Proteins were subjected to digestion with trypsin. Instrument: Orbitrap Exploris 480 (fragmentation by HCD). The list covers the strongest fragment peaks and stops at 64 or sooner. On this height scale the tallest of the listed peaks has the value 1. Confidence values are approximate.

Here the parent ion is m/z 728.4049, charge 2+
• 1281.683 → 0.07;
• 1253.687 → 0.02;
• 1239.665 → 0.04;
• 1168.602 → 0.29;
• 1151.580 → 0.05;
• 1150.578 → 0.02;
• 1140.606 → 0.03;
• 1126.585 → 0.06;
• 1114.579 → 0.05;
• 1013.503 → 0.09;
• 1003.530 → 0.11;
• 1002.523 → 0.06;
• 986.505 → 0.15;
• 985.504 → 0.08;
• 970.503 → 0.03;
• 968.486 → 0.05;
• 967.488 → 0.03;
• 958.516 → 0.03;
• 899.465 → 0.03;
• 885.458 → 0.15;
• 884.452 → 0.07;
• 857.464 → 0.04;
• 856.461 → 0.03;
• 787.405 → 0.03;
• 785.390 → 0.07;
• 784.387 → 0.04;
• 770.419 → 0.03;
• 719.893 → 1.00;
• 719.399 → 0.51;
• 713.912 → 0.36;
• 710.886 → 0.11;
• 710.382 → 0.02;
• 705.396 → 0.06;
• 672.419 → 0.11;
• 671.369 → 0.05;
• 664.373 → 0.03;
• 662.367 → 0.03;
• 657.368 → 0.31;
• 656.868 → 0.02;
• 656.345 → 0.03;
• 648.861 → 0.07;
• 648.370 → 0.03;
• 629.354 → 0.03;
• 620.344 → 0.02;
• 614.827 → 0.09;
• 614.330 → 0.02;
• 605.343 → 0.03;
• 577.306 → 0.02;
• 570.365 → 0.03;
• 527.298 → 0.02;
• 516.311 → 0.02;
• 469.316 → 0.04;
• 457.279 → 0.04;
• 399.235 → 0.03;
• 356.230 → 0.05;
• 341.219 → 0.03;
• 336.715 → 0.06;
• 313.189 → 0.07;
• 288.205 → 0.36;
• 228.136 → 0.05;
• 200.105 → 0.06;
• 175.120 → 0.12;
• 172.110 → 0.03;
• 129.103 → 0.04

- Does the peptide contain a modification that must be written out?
  The answer is no.

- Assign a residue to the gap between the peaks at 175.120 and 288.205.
  The peaks are 113.085 apart, matching leucine or isoleucine (L/I) with residue mass 113.084.

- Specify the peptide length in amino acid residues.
  It contains 12 residues.

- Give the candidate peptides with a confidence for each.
  QALINEDRVEIR (confident, 99%)

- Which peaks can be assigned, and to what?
  172.110 a2; 175.120 y1; 200.105 b2; 228.136 int(IN); 288.205 y2; 313.189 b3; 341.219 int(LIN); 399.235 y3-H2O; 620.344 y10-NH3^2+; 664.373 y11^2+; 672.419 y5; 719.399 prec-H2O^2+; 719.893 prec-NH3^2+; 770.419 y6-NH3; 784.387 b7; 899.465 y7-NH3; 1013.503 y8-NH3; 1126.585 y9-NH3; 1140.606 a10; 1151.580 b10-NH3; 1168.602 b10; 1239.665 y10-NH3; 1253.687 a11; 1281.683 b11

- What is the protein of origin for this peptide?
  Integration host factor subunit beta (C3Y92_12065, A0A4P6HLN4, Solidesulfovibrio carbinolicus), residues 34 to 45.

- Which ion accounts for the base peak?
  The m/z 719.893 peak is prec-NH3^2+, meaning the whole peptide after loss of ammonia.